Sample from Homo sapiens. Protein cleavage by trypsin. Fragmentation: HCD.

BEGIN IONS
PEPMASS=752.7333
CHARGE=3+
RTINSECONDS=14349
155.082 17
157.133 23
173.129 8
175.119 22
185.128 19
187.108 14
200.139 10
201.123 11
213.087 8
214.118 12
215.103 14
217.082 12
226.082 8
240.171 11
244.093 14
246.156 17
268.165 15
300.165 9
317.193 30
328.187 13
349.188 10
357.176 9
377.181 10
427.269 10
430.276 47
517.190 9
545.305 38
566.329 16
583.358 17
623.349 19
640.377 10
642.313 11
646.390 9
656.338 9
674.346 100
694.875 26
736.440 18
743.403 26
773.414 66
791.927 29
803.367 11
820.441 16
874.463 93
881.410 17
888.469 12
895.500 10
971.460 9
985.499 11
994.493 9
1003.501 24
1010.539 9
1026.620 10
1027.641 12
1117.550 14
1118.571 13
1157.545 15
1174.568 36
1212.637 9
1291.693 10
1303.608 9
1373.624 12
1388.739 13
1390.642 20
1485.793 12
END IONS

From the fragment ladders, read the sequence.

With a charge of 3+, the precursor at m/z 752.7333 amounts to 2255.178 Da as a neutral molecule.

Series: y; read from: C-terminus; start: water plus a proton (19.018):
y1 175.119: +156.101 = R
y2 246.156: +71.037 = A
y3 317.193: +71.037 = A
y4 430.276: +113.083 = L/I
y5 545.305: +115.029 = D
y6 674.346: +129.041 = E
y7 773.414: +99.068 = V
y8 874.463: +101.049 = T
y9 1003.501: +129.038 = E
y10 1117.550: +114.049 = N
y11 1174.568: +57.018 = G
y12 1303.608: +129.040 = E
y13 1390.642: +87.034 = S
From the last y ion up to MH+: 865.54 = an unassigned stretch

Take a proton (1.007) as the start and read the b series from the N-terminus:
b(n) 427.269: +426.262 = an unassigned stretch
b(n) 583.358: +156.089 = tentatively R, or G + V, order unknown
b(n) 640.377: +57.019 = G

From b 640.377, y 1390.642 and the neutral mass: 226.17 = possibly L/I + L/I

What the steps support is [gap 426.262][gap 156.089]G[gap 226.17]SEGNETVEDLAAR; they leave the rest open. L stands for leucine or isoleucine, which have the same mass.

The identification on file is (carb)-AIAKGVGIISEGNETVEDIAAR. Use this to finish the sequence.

- (carb)-AIAK: calculated 426.259, observed 426.262
- GV: calculated 156.090, observed 156.089
- II: calculated 226.168, observed 226.17
Peptide mass: 2255.176 Da (calculated).

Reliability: 98%
Ion assignments: 157.133: internal-IA-CO; 173.129: internal-IS-CO; 175.119: y1; 185.128: internal-IA; 200.139: a2; 201.123: internal-IS; 214.118: internal-GVG; 217.082: internal-SE; 226.082: internal-NE-H2O; 244.093: internal-NE; 246.156: y2; 300.165: y3-NH3; 317.193: y3; 427.269: b4; 430.276: y4; 545.305: y5; 566.329: b6-NH3; 583.358: b6; 623.349: b7-NH3; 640.377: b7; 656.338: y6-H2O; 674.346: y6; 736.440: b8-NH3; 773.414: y7; 791.927: b16^2; 874.463: y8; 985.499: y9-H2O; 1003.501: y9; 1117.550: y10; 1157.545: y11-NH3; 1174.568: y11; 1303.608: y12; 1373.624: y13-NH3; 1390.642: y13